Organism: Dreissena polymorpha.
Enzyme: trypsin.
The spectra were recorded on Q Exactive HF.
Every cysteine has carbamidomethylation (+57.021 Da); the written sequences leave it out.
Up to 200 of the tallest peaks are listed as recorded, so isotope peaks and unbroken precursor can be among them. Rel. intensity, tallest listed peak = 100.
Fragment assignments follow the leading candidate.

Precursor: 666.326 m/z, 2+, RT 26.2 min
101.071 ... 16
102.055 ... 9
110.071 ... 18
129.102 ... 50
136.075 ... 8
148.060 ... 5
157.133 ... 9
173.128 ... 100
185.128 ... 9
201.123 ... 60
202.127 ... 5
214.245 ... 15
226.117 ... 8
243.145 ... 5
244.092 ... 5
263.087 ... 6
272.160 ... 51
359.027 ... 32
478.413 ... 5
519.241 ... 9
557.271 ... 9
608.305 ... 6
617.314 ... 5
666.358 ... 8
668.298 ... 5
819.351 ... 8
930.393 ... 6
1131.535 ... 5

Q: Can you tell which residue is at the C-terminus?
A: Residue: glutamate (E).

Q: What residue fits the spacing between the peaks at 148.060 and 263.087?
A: Gap of 115.027 observed, consistent with residue mass 115.027 for aspartate (D).

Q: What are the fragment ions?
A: 148.06: y1, 263.09: y2, 519.24: y4, 819.35: y7, 1131.54: y10, 201.12: b2, 272.16: b3, 930.39: y8-17, 557.27: y10-18^2, 173.13: a2, 157.13: int AL-28, 185.13: int AL, 243.15: int NK, 244.09: int QD, 101.07: immonium Q, 102.06: immonium E, 202.13: b2+i

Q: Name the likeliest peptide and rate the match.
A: TVALQDANKQDE
Conf.: 99%